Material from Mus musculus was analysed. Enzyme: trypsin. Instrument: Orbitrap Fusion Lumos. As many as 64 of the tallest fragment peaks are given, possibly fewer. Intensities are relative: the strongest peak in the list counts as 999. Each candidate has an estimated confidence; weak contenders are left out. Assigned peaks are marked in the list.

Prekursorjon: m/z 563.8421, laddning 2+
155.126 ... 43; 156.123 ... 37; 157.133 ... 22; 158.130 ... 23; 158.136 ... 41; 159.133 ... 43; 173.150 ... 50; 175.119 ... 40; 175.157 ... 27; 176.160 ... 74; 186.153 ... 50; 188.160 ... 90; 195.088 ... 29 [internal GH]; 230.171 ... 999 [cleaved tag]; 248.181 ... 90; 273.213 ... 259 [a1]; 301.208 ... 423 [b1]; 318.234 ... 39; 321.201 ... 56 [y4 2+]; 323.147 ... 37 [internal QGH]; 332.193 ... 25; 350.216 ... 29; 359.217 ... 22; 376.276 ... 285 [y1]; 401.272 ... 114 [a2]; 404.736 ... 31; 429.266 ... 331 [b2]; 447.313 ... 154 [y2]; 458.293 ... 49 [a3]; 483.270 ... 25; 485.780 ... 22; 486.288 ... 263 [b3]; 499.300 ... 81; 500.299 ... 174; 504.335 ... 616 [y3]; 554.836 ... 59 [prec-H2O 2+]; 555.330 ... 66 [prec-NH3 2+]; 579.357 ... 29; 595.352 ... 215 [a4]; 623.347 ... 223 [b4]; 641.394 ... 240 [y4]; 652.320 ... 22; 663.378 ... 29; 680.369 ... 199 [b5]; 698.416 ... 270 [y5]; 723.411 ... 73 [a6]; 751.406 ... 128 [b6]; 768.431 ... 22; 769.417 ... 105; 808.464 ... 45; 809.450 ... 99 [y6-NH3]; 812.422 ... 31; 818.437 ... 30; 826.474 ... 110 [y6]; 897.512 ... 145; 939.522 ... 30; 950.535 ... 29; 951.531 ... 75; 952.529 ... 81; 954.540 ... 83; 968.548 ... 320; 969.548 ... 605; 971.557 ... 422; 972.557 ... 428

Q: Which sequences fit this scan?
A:
* [TMT6plex]-AQGHGAK[TMT6plex] | 0.99

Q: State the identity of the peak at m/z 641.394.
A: What appears at m/z 641.394 is y4, namely the last 4 residues (HGAK), charge 1+.

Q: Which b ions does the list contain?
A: b1, b2, b3, b4, b5 and b6.

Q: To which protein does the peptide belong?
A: Very-long-chain (3R)-3-hydroxyacyl-CoA dehydratase 3 (Hacd3, Q8K2C9), residues 44 to 50.